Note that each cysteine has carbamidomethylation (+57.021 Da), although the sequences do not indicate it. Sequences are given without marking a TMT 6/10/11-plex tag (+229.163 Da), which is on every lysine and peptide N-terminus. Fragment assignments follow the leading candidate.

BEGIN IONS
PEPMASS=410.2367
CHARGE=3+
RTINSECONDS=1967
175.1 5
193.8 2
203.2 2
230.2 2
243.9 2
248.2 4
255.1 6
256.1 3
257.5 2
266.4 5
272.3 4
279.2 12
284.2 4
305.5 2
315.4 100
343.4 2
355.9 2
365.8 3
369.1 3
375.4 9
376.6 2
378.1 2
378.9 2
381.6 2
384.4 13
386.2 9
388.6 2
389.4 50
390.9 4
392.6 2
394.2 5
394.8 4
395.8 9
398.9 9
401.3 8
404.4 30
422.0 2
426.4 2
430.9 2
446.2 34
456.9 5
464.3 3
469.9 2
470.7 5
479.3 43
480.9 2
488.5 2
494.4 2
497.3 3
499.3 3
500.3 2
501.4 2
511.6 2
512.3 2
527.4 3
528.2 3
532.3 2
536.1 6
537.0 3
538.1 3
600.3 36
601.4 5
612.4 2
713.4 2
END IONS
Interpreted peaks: 175.1 (y1 +R), 499.3 (y4 +INP), 600.3 (y5 +T), 315.4 (b4^2+), 365.8 (b5^2+ +T), 479.3 (b7^2+ +IN), 255.1 (y2-NH3), 369.1 (y3-NH3), 497.3 (b3-NH3), 386.2 (y3 or b1), 404.4 (prec-H2O^3+), 601.4 (y5 isotope)
Best match: RGADTINPR, secure, 99%
Modified residues: only the fixed ones
Chemical formula: C48[13C]4H90N17[15N]O16
Backbone bonds with an ion: 4 of 8
From protein: Mannosyltransferase (PAPYR_8194, A0ABQ8UB77)
Protein's organism: Paratrimastix pyriformis
Measured neutral mass: 1227.688 Da
Cleavage: one end was not made by the enzyme

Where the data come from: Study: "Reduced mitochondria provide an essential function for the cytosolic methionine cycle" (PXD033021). The sample originates from Paratrimastix pyriformis. Sample conditions: material: cells; tmt channels: differential centrifugation subcellular fractions (LOPIT). For digestion, trypsin was used. Measured on Orbitrap Fusion (CID). MS2 resolution: low (0.5 m/z tolerance).